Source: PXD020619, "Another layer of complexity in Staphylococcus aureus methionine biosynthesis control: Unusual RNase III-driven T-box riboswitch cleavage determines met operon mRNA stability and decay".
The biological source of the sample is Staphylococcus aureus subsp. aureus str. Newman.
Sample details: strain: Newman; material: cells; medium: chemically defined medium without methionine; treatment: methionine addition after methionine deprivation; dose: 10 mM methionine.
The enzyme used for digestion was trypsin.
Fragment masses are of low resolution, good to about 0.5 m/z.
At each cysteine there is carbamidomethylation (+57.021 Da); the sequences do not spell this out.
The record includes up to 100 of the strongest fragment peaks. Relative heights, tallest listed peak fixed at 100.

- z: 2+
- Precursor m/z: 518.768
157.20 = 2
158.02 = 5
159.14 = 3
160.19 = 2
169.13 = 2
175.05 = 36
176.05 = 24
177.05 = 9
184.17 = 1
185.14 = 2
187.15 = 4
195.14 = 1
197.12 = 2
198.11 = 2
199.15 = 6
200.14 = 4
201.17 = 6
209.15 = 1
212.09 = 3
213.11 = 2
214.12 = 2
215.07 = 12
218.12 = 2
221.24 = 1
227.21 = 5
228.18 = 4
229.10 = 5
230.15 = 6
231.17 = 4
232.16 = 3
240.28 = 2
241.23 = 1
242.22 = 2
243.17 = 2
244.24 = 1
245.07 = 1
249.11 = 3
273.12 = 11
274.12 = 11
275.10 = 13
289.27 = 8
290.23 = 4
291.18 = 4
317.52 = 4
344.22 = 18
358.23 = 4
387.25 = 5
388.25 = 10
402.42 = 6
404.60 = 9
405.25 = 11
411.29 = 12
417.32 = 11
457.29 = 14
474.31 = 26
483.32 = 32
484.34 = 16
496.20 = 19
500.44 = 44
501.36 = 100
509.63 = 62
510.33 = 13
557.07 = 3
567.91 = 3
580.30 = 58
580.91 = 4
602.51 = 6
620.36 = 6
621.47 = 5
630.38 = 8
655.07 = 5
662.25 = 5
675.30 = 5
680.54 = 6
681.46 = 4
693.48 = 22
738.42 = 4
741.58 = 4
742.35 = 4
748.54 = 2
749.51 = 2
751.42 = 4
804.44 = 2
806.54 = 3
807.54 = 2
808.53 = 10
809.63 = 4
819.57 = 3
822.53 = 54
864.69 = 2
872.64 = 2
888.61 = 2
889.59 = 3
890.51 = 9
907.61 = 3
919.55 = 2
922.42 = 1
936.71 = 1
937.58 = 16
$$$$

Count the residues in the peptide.
It has 9 residues.

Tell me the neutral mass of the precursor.
M = (m/z − 1.00728) × 2 = 1035.521 Da.

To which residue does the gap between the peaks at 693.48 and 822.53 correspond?
The interval measures 129.05 and matches glutamate (E), residue mass 129.04.

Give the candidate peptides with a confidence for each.
VDELYQAAK [almost certain]

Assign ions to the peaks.
187.15 [a2] | 197.12 [b2-H2O] | 201.17 [y2-NH3] | 215.07 [b2] | 289.27 [y3] | 344.22 [b3] | 417.32 [y4] | 457.29 [b4] | 509.63 [p-H2O++] | 580.30 [y5] | 620.36 [b5] | 693.48 [y6] | 748.54 [b6] | 804.44 [y7-H2O] | 819.57 [b7] | 822.53 [y7] | 890.51 [b8] | 937.58 [y8]